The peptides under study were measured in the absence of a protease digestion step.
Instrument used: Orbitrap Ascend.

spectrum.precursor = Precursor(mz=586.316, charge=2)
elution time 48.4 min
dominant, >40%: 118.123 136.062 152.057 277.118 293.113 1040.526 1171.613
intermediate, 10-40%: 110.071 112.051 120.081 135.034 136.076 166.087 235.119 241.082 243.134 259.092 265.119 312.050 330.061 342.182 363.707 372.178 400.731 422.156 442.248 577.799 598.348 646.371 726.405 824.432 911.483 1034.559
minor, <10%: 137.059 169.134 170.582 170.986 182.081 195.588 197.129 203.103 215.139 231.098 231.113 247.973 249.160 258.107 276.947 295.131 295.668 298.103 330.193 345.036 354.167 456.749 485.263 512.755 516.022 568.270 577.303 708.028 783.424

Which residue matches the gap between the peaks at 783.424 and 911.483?
The match is glutamine (Q): gap 128.059, residue mass 128.059.

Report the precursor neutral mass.
Applying (m/z − 1.00728) × 2 yields 1170.617 Da.

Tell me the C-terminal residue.
L/I = leucine or isoleucine.

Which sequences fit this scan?
HPLHLQGQEL (high, 99%)

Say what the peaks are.
- b9, 1040.526
- b8, 911.483
- H immonium, 110.071
- y2-H2O, 243.134
- y9, 1034.559
- b5, 598.348
- b6, 726.405
- y3-NH3, 372.178
- b2, 235.119
- parent-NH3++, 577.799
- b6++, 363.707
- y7, 824.432
- int(PLHLQG), 646.371
- b3-H2O, 330.193
- b4, 485.263
- b7, 783.424
- parent-H2O++, 577.303

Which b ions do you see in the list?
b2, b4, b5, b6, b7, b8 and b9.

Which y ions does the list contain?
y7 and y9.